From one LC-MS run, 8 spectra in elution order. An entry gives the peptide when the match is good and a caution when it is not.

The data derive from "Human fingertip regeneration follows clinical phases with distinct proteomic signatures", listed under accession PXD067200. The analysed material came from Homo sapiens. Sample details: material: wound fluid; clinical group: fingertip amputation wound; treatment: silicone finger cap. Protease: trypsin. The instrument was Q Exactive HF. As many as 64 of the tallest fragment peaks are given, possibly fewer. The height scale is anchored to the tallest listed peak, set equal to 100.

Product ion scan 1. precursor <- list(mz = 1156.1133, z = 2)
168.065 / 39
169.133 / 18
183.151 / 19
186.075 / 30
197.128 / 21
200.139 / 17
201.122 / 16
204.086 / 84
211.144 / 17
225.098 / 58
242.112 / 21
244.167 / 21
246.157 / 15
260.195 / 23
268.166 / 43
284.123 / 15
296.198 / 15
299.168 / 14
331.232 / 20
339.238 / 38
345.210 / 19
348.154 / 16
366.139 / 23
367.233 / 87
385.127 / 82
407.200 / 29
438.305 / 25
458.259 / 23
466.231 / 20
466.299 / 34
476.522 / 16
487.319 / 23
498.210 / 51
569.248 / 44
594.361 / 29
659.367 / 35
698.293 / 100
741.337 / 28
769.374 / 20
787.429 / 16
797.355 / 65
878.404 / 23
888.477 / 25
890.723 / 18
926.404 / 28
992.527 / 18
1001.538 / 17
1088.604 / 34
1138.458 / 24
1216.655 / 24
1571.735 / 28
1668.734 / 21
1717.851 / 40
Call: VPVAVQGEDTVQSLTQGDGVAKL (0.99)
Matched intensity: 35%; Order not shown by the fragments: V1-P2, G7-V11, S13-L14, G17-D18, G19-V20, K22-L23
Ions assigned:
168.065 / 39 <n/a>
169.133 / 18 <a2>
183.151 / 19 <n/a>
186.075 / 30 <n/a>
197.128 / 21 <b2>
200.139 / 17 <n/a>
201.122 / 16 <n/a>
204.086 / 84 <n/a>
211.144 / 17 <n/a>
225.098 / 58 <n/a>
242.112 / 21 <n/a>
244.167 / 21 <n/a>
246.157 / 15 <n/a>
260.195 / 23 <y2>
268.166 / 43 <PVA internal>
284.123 / 15 <n/a>
296.198 / 15 <b3>
299.168 / 14 <AVQ internal>
331.232 / 20 <y3>
339.238 / 38 <a4>
345.210 / 19 <n/a>
348.154 / 16 <n/a>
366.139 / 23 <n/a>
367.233 / 87 <b4>
385.127 / 82 <n/a>
407.200 / 29 <n/a>
438.305 / 25 <a5>
458.259 / 23 <n/a>
466.231 / 20 <n/a>
466.299 / 34 <b5>
476.522 / 16 <n/a>
487.319 / 23 <y5>
498.210 / 51 <n/a>
569.248 / 44 <n/a>
594.361 / 29 <b6>
659.367 / 35 <y7>
698.293 / 100 <n/a>
741.337 / 28 <n/a>
769.374 / 20 <n/a>
787.429 / 16 <y8>
797.355 / 65 <n/a>
878.404 / 23 <n/a>
888.477 / 25 <y9>
890.723 / 18 <n/a>
926.404 / 28 <n/a>
992.527 / 18 <n/a>
1001.538 / 17 <n/a>
1088.604 / 34 <y11>
1138.458 / 24 <n/a>
1216.655 / 24 <y12>
1571.735 / 28 <n/a>
1668.734 / 21 <n/a>
1717.851 / 40 <y17>

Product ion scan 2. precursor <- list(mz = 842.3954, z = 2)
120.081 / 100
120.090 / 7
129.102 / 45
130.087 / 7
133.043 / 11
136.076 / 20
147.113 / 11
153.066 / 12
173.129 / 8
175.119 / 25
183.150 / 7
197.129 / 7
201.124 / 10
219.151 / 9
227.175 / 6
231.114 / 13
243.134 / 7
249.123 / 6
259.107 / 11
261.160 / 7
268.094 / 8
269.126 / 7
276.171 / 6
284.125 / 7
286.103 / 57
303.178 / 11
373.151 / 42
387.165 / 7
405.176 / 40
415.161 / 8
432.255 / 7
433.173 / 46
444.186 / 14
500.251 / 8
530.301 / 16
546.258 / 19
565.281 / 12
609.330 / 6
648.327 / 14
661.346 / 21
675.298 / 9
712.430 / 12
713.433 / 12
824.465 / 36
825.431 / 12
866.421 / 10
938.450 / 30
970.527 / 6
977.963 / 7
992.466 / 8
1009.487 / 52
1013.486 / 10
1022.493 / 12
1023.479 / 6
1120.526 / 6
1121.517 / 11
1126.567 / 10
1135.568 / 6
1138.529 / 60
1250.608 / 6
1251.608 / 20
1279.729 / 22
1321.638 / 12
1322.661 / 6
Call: (+42.01)-AGDFLEANYMNLQR (0.80)
Ions assigned:
120.081 / 100 <immonium F>
120.090 / 7 <n/a>
129.102 / 45 <n/a>
130.087 / 7 <n/a>
133.043 / 11 <n/a>
136.076 / 20 <immonium Y>
147.113 / 11 <n/a>
153.066 / 12 <b2-H2O>
173.129 / 8 <n/a>
175.119 / 25 <y1>
183.150 / 7 <n/a>
197.129 / 7 <n/a>
201.124 / 10 <n/a>
219.151 / 9 <n/a>
227.175 / 6 <n/a>
231.114 / 13 <n/a>
243.134 / 7 <LE internal>
249.123 / 6 <n/a>
259.107 / 11 <n/a>
261.160 / 7 <FL internal>
268.094 / 8 <b3-H2O>
269.126 / 7 <n/a>
276.171 / 6 <n/a>
284.125 / 7 <n/a>
286.103 / 57 <b3>
303.178 / 11 <y2>
373.151 / 42 <n/a>
387.165 / 7 <n/a>
405.176 / 40 <a4>
415.161 / 8 <b4-H2O>
432.255 / 7 <n/a>
433.173 / 46 <b4>
444.186 / 14 <n/a>
500.251 / 8 <n/a>
530.301 / 16 <y4>
546.258 / 19 <b5>
565.281 / 12 <n/a>
609.330 / 6 <n/a>
648.327 / 14 <n/a>
661.346 / 21 <y5>
675.298 / 9 <b6>
712.430 / 12 <n/a>
713.433 / 12 <n/a>
824.465 / 36 <n/a>
825.431 / 12 <n/a>
866.421 / 10 <n/a>
938.450 / 30 <y7>
970.527 / 6 <n/a>
977.963 / 7 <n/a>
992.466 / 8 <y8-NH3>
1009.487 / 52 <y8>
1013.486 / 10 <n/a>
1022.493 / 12 <n/a>
1023.479 / 6 <n/a>
1120.526 / 6 <y9-H2O>
1121.517 / 11 <y9-NH3>
1126.567 / 10 <n/a>
1135.568 / 6 <n/a>
1138.529 / 60 <y9>
1250.608 / 6 <n/a>
1251.608 / 20 <y10>
1279.729 / 22 <n/a>
1321.638 / 12 <n/a>
1322.661 / 6 <n/a>

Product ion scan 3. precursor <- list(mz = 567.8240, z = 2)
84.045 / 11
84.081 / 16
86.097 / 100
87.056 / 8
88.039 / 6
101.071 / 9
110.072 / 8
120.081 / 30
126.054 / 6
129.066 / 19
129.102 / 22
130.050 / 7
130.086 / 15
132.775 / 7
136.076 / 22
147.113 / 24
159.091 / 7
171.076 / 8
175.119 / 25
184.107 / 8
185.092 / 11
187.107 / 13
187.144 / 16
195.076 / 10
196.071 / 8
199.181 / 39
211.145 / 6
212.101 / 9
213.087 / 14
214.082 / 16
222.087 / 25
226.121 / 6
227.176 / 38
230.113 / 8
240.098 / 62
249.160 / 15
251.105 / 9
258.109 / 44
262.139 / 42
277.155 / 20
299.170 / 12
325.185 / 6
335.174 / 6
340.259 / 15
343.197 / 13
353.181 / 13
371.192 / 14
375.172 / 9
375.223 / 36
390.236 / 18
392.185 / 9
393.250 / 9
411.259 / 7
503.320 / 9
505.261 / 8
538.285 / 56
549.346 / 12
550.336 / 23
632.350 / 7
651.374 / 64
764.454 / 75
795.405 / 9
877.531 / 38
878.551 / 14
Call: (+42.01)-NTLIIYLDK (0.85)
Matched intensity: 68%; Order not shown by the fragments: N1-T2
Ions assigned:
84.045 / 11 <n/a>
84.081 / 16 <immonium K-NH3>
86.097 / 100 <immonium L/I>
87.056 / 8 <immonium N>
88.039 / 6 <immonium D>
101.071 / 9 <n/a>
110.072 / 8 <n/a>
120.081 / 30 <n/a>
126.054 / 6 <n/a>
129.066 / 19 <a1>
129.102 / 22 <y1-H2O>
130.050 / 7 <n/a>
130.086 / 15 <y1-NH3>
132.775 / 7 <n/a>
136.076 / 22 <immonium Y>
147.113 / 24 <y1>
159.091 / 7 <n/a>
171.076 / 8 <n/a>
175.119 / 25 <n/a>
184.107 / 8 <n/a>
185.092 / 11 <n/a>
187.107 / 13 <n/a>
187.144 / 16 <n/a>
195.076 / 10 <n/a>
196.071 / 8 <n/a>
199.181 / 39 <LI-CO internal>
211.145 / 6 <n/a>
212.101 / 9 <n/a>
213.087 / 14 <n/a>
214.082 / 16 <n/a>
222.087 / 25 <n/a>
226.121 / 6 <n/a>
227.176 / 38 <LI internal>
230.113 / 8 <a2>
240.098 / 62 <b2-H2O>
249.160 / 15 <IY-CO internal>
251.105 / 9 <n/a>
258.109 / 44 <b2>
262.139 / 42 <y2>
277.155 / 20 <IY internal>
299.170 / 12 <n/a>
325.185 / 6 <n/a>
335.174 / 6 <n/a>
340.259 / 15 <LII internal>
343.197 / 13 <a3>
353.181 / 13 <b3-H2O>
371.192 / 14 <b3>
375.172 / 9 <n/a>
375.223 / 36 <y3>
390.236 / 18 <IIY internal>
392.185 / 9 <n/a>
393.250 / 9 <n/a>
411.259 / 7 <n/a>
503.320 / 9 <LIIY internal>
505.261 / 8 <n/a>
538.285 / 56 <y4>
549.346 / 12 <n/a>
550.336 / 23 <n/a>
632.350 / 7 <n/a>
651.374 / 64 <y5>
764.454 / 75 <y6>
795.405 / 9 <n/a>
877.531 / 38 <y7>
878.551 / 14 <n/a>

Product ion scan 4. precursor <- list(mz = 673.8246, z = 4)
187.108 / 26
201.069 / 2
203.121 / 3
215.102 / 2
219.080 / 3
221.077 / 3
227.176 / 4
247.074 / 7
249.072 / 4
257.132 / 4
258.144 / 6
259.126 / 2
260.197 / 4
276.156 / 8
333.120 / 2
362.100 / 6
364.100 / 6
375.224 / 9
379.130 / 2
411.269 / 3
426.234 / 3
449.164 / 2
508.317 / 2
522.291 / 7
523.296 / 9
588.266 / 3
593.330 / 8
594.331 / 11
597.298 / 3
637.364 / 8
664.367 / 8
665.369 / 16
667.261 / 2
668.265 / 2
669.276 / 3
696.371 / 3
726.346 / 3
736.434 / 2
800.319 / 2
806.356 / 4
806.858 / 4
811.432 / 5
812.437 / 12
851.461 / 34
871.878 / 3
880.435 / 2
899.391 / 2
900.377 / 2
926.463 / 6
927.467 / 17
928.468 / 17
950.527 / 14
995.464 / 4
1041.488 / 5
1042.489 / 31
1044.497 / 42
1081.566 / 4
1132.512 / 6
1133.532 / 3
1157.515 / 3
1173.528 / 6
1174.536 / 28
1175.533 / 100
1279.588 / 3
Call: (+42.01)-LVRPEVDVMC(+57.02)TAFHDNEETFLK (0.80)
Ions assigned:
187.108 / 26 <n/a>
201.069 / 2 <n/a>
203.121 / 3 <n/a>
215.102 / 2 <n/a>
219.080 / 3 <n/a>
221.077 / 3 <n/a>
227.176 / 4 <a2>
247.074 / 7 <n/a>
249.072 / 4 <n/a>
257.132 / 4 <n/a>
258.144 / 6 <n/a>
259.126 / 2 <n/a>
260.197 / 4 <y2>
276.156 / 8 <n/a>
333.120 / 2 <n/a>
362.100 / 6 <n/a>
364.100 / 6 <n/a>
375.224 / 9 <n/a>
379.130 / 2 <n/a>
411.269 / 3 <b3>
426.234 / 3 <b7 2+>
449.164 / 2 <n/a>
508.317 / 2 <b4>
522.291 / 7 <n/a>
523.296 / 9 <n/a>
588.266 / 3 <n/a>
593.330 / 8 <n/a>
594.331 / 11 <n/a>
597.298 / 3 <n/a>
637.364 / 8 <b5>
664.367 / 8 <n/a>
665.369 / 16 <n/a>
667.261 / 2 <n/a>
668.265 / 2 <n/a>
669.276 / 3 <n/a>
696.371 / 3 <n/a>
726.346 / 3 <y12 2+>
736.434 / 2 <b6>
800.319 / 2 <n/a>
806.356 / 4 <y13 2+>
806.858 / 4 <y13 2+ iso1>
811.432 / 5 <n/a>
812.437 / 12 <n/a>
851.461 / 34 <b7>
871.878 / 3 <y14 2+>
880.435 / 2 <y7>
899.391 / 2 <n/a>
900.377 / 2 <n/a>
926.463 / 6 <n/a>
927.467 / 17 <n/a>
928.468 / 17 <n/a>
950.527 / 14 <b8>
995.464 / 4 <y8>
1041.488 / 5 <n/a>
1042.489 / 31 <n/a>
1044.497 / 42 <n/a>
1081.566 / 4 <b9>
1132.512 / 6 <y9>
1133.532 / 3 <n/a>
1157.515 / 3 <n/a>
1173.528 / 6 <n/a>
1174.536 / 28 <n/a>
1175.533 / 100 <n/a>
1279.588 / 3 <y10>

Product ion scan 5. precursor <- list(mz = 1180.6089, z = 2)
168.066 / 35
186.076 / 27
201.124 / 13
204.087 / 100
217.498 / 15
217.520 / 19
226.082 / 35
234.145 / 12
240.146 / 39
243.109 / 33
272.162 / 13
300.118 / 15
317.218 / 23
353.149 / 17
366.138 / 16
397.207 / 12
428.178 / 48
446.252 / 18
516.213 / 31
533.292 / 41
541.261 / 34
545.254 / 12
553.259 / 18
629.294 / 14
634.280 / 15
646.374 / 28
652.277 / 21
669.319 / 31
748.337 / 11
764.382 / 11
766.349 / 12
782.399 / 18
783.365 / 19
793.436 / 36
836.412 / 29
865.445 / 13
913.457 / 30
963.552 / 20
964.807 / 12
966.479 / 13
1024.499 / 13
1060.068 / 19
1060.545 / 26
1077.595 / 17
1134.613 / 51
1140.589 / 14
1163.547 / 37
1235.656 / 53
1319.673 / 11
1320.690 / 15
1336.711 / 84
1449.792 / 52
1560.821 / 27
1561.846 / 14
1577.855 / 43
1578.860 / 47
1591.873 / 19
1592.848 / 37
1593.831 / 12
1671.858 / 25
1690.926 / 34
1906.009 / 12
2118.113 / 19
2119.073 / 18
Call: NQPDSQLQLTTGNGLFLSEGLK (0.99)
Matched intensity: 53%; Order not shown by the fragments: N1-Q2, P3-D4, S5-Q6, G14-L15, S18-E19, G20-K22
Ions assigned:
168.066 / 35 <n/a>
186.076 / 27 <n/a>
201.124 / 13 <LS internal>
204.087 / 100 <n/a>
217.498 / 15 <n/a>
217.520 / 19 <n/a>
226.082 / 35 <b2-NH3>
234.145 / 12 <n/a>
240.146 / 39 <n/a>
243.109 / 33 <b2>
272.162 / 13 <n/a>
300.118 / 15 <PDS internal>
317.218 / 23 <y3>
353.149 / 17 <n/a>
366.138 / 16 <n/a>
397.207 / 12 <n/a>
428.178 / 48 <QPDS internal>
446.252 / 18 <n/a>
516.213 / 31 <n/a>
533.292 / 41 <y5>
541.261 / 34 <PDSQL internal>
545.254 / 12 <n/a>
553.259 / 18 <n/a>
629.294 / 14 <n/a>
634.280 / 15 <n/a>
646.374 / 28 <y6>
652.277 / 21 <b6-H2O>
669.319 / 31 <PDSQLQ internal>
748.337 / 11 <n/a>
764.382 / 11 <n/a>
766.349 / 12 <b7-NH3>
782.399 / 18 <n/a>
783.365 / 19 <b7>
793.436 / 36 <y7>
836.412 / 29 <n/a>
865.445 / 13 <n/a>
913.457 / 30 <n/a>
963.552 / 20 <y9>
964.807 / 12 <n/a>
966.479 / 13 <n/a>
1024.499 / 13 <b9>
1060.068 / 19 <n/a>
1060.545 / 26 <n/a>
1077.595 / 17 <y10>
1134.613 / 51 <y11>
1140.589 / 14 <n/a>
1163.547 / 37 <n/a>
1235.656 / 53 <y12>
1319.673 / 11 <y13-NH3>
1320.690 / 15 <n/a>
1336.711 / 84 <y13>
1449.792 / 52 <y14>
1560.821 / 27 <y15-NH3>
1561.846 / 14 <n/a>
1577.855 / 43 <y15>
1578.860 / 47 <y15 iso1>
1591.873 / 19 <n/a>
1592.848 / 37 <n/a>
1593.831 / 12 <n/a>
1671.858 / 25 <n/a>
1690.926 / 34 <y16>
1906.009 / 12 <y18>
2118.113 / 19 <y20>
2119.073 / 18 <n/a>

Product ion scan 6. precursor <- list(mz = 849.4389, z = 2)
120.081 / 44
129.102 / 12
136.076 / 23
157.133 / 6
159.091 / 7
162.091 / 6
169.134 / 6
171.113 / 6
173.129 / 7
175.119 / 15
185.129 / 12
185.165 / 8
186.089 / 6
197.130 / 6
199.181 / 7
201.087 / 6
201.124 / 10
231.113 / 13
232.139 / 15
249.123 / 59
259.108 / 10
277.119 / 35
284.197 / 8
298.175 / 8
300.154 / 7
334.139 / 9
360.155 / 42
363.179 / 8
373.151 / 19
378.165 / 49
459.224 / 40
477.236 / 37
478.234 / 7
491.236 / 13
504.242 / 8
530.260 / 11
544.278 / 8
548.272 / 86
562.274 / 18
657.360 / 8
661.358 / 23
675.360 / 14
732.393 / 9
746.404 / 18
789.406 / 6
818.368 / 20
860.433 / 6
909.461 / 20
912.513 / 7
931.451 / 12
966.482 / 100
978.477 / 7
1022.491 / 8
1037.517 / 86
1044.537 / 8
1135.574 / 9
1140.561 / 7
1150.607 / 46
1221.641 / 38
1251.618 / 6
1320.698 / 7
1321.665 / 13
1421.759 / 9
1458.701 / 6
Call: (+26.02)-SYTVAIAGYALAQMGR (0.90)
Matched intensity: 74%; Order not shown by the fragments: S1-Y2
Ions assigned:
120.081 / 44 <n/a>
129.102 / 12 <n/a>
136.076 / 23 <immonium Y>
157.133 / 6 <AI-CO internal>
159.091 / 7 <n/a>
162.091 / 6 <n/a>
169.134 / 6 <n/a>
171.113 / 6 <VA internal>
173.129 / 7 <TV-CO internal>
175.119 / 15 <y1>
185.129 / 12 <AI internal>
185.165 / 8 <n/a>
186.089 / 6 <n/a>
197.130 / 6 <n/a>
199.181 / 7 <n/a>
201.087 / 6 <n/a>
201.124 / 10 <TV internal>
231.113 / 13 <n/a>
232.139 / 15 <y2>
249.123 / 59 <a2>
259.108 / 10 <b2-H2O>
277.119 / 35 <b2>
284.197 / 8 <VAI internal>
298.175 / 8 <n/a>
300.154 / 7 <n/a>
334.139 / 9 <n/a>
360.155 / 42 <b3-H2O>
363.179 / 8 <y3>
373.151 / 19 <n/a>
378.165 / 49 <b3>
459.224 / 40 <b4-H2O>
477.236 / 37 <b4>
478.234 / 7 <n/a>
491.236 / 13 <y4>
504.242 / 8 <n/a>
530.260 / 11 <b5-H2O>
544.278 / 8 <n/a>
548.272 / 86 <b5>
562.274 / 18 <y5>
657.360 / 8 <n/a>
661.358 / 23 <b6>
675.360 / 14 <y6>
732.393 / 9 <b7>
746.404 / 18 <y7>
789.406 / 6 <b8>
818.368 / 20 <n/a>
860.433 / 6 <n/a>
909.461 / 20 <y8>
912.513 / 7 <n/a>
931.451 / 12 <n/a>
966.482 / 100 <y9>
978.477 / 7 <n/a>
1022.491 / 8 <n/a>
1037.517 / 86 <y10>
1044.537 / 8 <n/a>
1135.574 / 9 <n/a>
1140.561 / 7 <n/a>
1150.607 / 46 <y11>
1221.641 / 38 <y12>
1251.618 / 6 <n/a>
1320.698 / 7 <y13>
1321.665 / 13 <n/a>
1421.759 / 9 <y14>
1458.701 / 6 <n/a>

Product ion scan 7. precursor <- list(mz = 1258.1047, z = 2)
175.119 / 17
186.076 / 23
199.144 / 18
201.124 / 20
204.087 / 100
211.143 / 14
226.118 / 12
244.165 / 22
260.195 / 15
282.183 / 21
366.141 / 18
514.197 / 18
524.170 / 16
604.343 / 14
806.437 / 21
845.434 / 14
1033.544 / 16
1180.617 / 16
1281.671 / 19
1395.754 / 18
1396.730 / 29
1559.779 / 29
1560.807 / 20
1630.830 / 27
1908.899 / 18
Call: VVTFC(+57.02)DYAYN(+0.98)TFQVTTGGMVLK (0.85)
Matched intensity: 45%; Order not shown by the fragments: T3-C5, D6-Y7, F12-V14, G17-V20, L21-K22
Ions assigned:
175.119 / 17 <n/a>
186.076 / 23 <n/a>
199.144 / 18 <b2>
201.124 / 20 <VT internal>
204.087 / 100 <n/a>
211.143 / 14 <n/a>
226.118 / 12 <n/a>
244.165 / 22 <n/a>
260.195 / 15 <y2>
282.183 / 21 <b3-H2O>
366.141 / 18 <n/a>
514.197 / 18 <n/a>
524.170 / 16 <n/a>
604.343 / 14 <y6>
806.437 / 21 <y8>
845.434 / 14 <n/a>
1033.544 / 16 <n/a>
1180.617 / 16 <y11>
1281.671 / 19 <y12>
1395.754 / 18 <n/a>
1396.730 / 29 <y13>
1559.779 / 29 <y14>
1560.807 / 20 <n/a>
1630.830 / 27 <y15>
1908.899 / 18 <y17>

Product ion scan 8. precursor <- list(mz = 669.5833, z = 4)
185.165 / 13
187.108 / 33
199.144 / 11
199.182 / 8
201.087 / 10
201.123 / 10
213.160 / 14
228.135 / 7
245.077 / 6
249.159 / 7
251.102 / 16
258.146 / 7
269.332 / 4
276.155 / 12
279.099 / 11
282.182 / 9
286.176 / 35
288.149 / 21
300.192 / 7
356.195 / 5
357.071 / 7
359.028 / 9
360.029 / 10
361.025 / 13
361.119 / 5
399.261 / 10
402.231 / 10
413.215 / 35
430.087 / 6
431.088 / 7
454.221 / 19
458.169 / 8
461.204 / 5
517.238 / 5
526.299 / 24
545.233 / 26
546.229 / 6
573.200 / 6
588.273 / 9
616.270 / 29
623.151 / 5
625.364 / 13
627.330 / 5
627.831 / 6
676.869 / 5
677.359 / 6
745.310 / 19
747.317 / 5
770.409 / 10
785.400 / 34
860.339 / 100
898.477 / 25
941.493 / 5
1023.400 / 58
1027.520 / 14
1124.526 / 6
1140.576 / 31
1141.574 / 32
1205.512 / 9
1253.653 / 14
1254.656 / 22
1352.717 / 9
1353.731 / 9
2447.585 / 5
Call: RMPC(+57.02)AEDYLSVVLNQ(+0.98)LC(+57.02)VLHEK (0.90); RMPC(+57.02)AEDYLSVVLN(+0.98)QLC(+57.02)VLHEK (0.10)
Matched intensity: 79%; Order not shown by the fragments: R1-M2, P3-C4, S10-V11, E21-K22
Ions assigned, assuming the first:
185.165 / 13 <VL-CO internal>
187.108 / 33 <SV internal>
199.144 / 11 <VV internal>
199.182 / 8 <n/a>
201.087 / 10 <AE internal>
201.123 / 10 <LS internal>
213.160 / 14 <VL internal>
228.135 / 7 <LN internal>
245.077 / 6 <ED internal>
249.159 / 7 <n/a>
251.102 / 16 <DY-CO internal>
258.146 / 7 <y2-H2O>
269.332 / 4 <n/a>
276.155 / 12 <y2>
279.099 / 11 <DY internal>
282.182 / 9 <LSV-H2O internal>
286.176 / 35 <SVV internal>
288.149 / 21 <b2>
300.192 / 7 <LSV internal>
356.195 / 5 <n/a>
357.071 / 7 <n/a>
359.028 / 9 <n/a>
360.029 / 10 <n/a>
361.025 / 13 <n/a>
361.119 / 5 <C(+57.02)AE internal>
399.261 / 10 <LSVV internal>
402.231 / 10 <n/a>
413.215 / 35 <y3>
430.087 / 6 <n/a>
431.088 / 7 <n/a>
454.221 / 19 <n/a>
458.169 / 8 <PC(+57.02)AE internal>
461.204 / 5 <n/a>
517.238 / 5 <a4>
526.299 / 24 <y4>
545.233 / 26 <b4>
546.229 / 6 <n/a>
573.200 / 6 <PC(+57.02)AED internal>
588.273 / 9 <a5>
616.270 / 29 <b5>
623.151 / 5 <n/a>
625.364 / 13 <y5>
627.330 / 5 <n/a>
627.831 / 6 <y10 2+>
676.869 / 5 <n/a>
677.359 / 6 <y11 2+>
745.310 / 19 <b6>
747.317 / 5 <n/a>
770.409 / 10 <y13 2+>
785.400 / 34 <y6>
860.339 / 100 <b7>
898.477 / 25 <y7>
941.493 / 5 <n/a>
1023.400 / 58 <b8>
1027.520 / 14 <y8>
1124.526 / 6 <y9-NH3>
1140.576 / 31 <n/a>
1141.574 / 32 <y9>
1205.512 / 9 <b10-H2O>
1253.653 / 14 <n/a>
1254.656 / 22 <y10>
1352.717 / 9 <n/a>
1353.731 / 9 <y11>
2447.585 / 5 <n/a>